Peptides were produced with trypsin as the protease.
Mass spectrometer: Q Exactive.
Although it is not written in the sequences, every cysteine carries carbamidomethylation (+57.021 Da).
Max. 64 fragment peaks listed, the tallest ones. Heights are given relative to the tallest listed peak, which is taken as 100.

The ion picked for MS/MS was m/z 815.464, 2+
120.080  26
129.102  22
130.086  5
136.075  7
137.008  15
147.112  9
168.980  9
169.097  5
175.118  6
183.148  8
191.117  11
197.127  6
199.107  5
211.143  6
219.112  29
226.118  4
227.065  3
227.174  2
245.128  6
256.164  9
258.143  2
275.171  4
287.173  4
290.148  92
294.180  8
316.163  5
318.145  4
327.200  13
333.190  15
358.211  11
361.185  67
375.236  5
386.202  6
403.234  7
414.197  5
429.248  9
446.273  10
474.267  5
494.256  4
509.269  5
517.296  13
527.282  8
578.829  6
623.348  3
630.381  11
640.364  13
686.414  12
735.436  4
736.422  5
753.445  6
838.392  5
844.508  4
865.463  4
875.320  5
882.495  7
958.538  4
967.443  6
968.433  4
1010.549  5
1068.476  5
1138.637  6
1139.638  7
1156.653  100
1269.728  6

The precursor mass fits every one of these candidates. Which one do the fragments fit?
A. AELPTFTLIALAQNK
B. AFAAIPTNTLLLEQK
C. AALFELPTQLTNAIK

B, sequence AFAAIPTNTLLLEQK.

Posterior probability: 0.99
Peaks accounted for: 120.080 is imm. F | 129.102 is y1-H2O | 130.086 is y1-NH3 | 147.112 is y1 | 183.148 is int(IP-CO) | 191.117 is a2 | 199.107 is int(PT) | 211.143 is int(IP) | 219.112 is b2 | 227.174 is int(LL) | 256.164 is int(AAI) | 258.143 is y2-NH3 | 275.171 is y2 | 290.148 is b3 | 333.190 is a4 | 361.185 is b4 | 386.202 is y3-H2O | 403.234 is int(FAAI) | 414.197 is int(PTNT) | 446.273 is a5 | 474.267 is b5 | 517.296 is y4 | 527.282 is int(PTNTL) | 578.829 is y10++ | 630.381 is y5 | 640.364 is int(PTNTLL) | 844.508 is y7 | 1138.637 is y10-H2O | 1139.638 is y10-H2O 13C | 1156.653 is y10 | 1269.728 is y11